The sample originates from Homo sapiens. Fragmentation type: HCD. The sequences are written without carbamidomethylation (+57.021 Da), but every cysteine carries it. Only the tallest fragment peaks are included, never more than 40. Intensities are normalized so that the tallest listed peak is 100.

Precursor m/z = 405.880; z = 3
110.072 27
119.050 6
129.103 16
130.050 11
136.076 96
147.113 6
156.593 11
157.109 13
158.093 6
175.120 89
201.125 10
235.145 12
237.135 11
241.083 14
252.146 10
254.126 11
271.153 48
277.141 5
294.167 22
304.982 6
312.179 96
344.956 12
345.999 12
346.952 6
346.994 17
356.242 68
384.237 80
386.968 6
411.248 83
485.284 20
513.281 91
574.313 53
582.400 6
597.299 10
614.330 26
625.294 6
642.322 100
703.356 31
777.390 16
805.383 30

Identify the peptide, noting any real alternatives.
RNIEEYVHR 0.99

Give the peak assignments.
175.120: y1; 312.179: y2; 156.593: y2^2; 411.248: y3; 574.313: y4; 703.356: y5; 271.153: b2; 384.237: b3; 513.281: b4; 642.322: b5; 805.383: b6; 157.109: y1-H2O; 158.093: y1-NH3; 294.167: y2-H2O; 254.126: b2-NH3; 625.294: b5-NH3; 356.242: a3; 485.284: a4; 614.330: a5; 777.390: a6; 237.135: internal VH; 110.072: imm H; 136.076: imm Y